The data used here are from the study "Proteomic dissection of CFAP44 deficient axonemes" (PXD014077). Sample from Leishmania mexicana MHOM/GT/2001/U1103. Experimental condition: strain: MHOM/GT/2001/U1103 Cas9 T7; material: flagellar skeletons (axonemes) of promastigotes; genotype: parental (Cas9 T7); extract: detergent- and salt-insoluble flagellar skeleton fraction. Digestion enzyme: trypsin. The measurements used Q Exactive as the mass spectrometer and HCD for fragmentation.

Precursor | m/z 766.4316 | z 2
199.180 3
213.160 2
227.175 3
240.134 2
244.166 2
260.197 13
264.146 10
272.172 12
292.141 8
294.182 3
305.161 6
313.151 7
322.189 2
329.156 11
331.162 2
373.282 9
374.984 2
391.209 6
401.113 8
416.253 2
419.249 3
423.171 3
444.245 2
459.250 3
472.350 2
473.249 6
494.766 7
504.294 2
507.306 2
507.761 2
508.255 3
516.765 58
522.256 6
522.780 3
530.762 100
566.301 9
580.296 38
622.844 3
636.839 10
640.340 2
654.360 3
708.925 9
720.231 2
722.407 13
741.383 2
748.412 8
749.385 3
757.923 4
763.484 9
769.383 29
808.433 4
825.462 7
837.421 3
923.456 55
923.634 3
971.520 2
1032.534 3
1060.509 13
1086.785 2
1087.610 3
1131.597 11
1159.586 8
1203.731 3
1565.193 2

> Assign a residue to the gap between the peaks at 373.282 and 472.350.
The residue mass of valine (V) is 99.068, which matches the gap of 99.068.

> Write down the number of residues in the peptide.
It contains 14 residues.

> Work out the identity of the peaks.
260.197 [y2] | 373.282 [y3] | 472.350 [y4] | 763.484 [y7] | 708.925 [y13++] | 329.156 [b3] | 640.340 [b6] | 769.383 [b7] | 923.456 [b9] | 1060.509 [b10] | 530.762 [b10++] | 1159.586 [b11] | 580.296 [b11++] | 636.839 [b12++] | 1131.597 [a11] | 757.923 [p-NH3++] | 199.180 [internal-II-CO] | 213.160 [internal-VI] | 227.175 [internal-II] | 292.141 [internal-PGH] | 391.209 [internal-PGHV] | 504.294 [internal-PGHVI]

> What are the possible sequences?
N[Deamidated]GRPITEPGHVIIK, high